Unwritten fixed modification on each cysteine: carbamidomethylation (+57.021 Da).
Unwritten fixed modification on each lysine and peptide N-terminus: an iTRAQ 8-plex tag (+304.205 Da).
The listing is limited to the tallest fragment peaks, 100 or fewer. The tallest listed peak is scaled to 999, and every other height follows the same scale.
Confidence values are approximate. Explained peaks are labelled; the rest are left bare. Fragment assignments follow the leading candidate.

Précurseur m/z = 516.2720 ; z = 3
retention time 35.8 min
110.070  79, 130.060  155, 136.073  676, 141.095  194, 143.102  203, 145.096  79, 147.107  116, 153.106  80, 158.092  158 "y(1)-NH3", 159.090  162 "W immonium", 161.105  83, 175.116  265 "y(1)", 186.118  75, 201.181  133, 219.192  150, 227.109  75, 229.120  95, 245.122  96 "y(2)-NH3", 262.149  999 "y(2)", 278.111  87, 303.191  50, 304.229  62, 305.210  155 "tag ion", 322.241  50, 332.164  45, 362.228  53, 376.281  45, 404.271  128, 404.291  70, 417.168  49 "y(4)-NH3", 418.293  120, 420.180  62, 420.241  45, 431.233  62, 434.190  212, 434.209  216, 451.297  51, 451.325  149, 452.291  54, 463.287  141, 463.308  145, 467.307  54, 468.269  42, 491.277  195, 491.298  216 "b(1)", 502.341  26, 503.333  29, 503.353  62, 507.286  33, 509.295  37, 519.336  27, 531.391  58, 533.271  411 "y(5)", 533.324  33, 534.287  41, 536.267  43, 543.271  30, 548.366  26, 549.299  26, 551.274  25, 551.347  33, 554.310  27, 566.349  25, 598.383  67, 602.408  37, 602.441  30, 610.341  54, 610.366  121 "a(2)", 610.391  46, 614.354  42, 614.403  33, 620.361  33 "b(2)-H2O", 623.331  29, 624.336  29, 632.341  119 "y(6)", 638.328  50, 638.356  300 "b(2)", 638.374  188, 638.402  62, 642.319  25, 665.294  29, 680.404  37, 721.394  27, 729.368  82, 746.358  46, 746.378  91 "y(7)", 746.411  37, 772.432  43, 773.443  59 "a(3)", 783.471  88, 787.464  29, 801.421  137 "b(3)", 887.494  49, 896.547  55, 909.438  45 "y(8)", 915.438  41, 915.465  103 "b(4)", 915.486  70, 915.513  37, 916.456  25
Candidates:
* WFYNVVGDSR | 0.99
Mods: only the fixed ones
Molecular formula: C65[13C]7H103N18[15N]O19
Monoisotopic mass: 1545.7883 Da
Mass error: +3.8 ppm
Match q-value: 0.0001
Neutral mass: 1545.794 Da
Order taken from the database: V6-D8

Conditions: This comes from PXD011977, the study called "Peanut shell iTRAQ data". Organism of origin: Arachis hypogaea. Sample conditions: run type: fraction series; material: shell; extract: high-pH reversed-phase peptide fraction; itraq channels: mixed treatment conditions. The digesting enzyme was trypsin. Data were collected on TripleTOF 5600.